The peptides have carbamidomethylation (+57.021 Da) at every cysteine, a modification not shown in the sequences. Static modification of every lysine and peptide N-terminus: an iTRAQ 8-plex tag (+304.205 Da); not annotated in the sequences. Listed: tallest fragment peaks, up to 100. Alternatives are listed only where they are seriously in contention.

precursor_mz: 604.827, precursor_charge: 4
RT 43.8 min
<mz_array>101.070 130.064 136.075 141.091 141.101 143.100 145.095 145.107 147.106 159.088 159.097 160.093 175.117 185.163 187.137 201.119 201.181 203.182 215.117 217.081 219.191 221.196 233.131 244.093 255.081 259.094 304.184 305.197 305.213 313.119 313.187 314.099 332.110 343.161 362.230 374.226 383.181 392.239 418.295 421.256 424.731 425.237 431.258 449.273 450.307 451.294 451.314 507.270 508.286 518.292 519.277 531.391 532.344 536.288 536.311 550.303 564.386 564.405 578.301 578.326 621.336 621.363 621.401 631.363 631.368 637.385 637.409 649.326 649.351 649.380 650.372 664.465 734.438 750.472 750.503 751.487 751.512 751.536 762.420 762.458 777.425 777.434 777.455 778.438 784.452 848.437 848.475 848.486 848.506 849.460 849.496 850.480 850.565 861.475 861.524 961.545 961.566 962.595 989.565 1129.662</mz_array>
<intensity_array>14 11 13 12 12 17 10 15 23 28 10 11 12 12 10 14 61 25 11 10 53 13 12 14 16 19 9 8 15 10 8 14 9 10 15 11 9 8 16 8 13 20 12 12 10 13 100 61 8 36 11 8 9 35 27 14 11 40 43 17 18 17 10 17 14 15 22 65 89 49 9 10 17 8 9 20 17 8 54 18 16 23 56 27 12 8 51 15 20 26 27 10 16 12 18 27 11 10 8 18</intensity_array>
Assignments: 451.314 -> y1; 637.409 -> y2; 784.452 -> y3; 392.239 -> b1; 507.270 -> b2; 578.301 -> b3; 649.351 -> b4; 762.420 -> b5; 861.475 -> b6; 989.565 -> b7; 550.303 -> a3; 343.161 -> internal-VQD; 101.070 -> imm(Q); 159.088 -> imm(W)
Likeliest peptide: SDAAIVQDSELQAFWK - 50%; SDAALVQDSELQAFWK - 50%
Measured neutral mass: 2415.279 Da

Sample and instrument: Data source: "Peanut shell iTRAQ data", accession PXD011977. The sample comes from Arachis hypogaea. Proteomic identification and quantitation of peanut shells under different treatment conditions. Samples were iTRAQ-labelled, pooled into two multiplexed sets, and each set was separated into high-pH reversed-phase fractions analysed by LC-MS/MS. Proteolytic enzyme: trypsin. Mass spectrometer: TripleTOF 5600.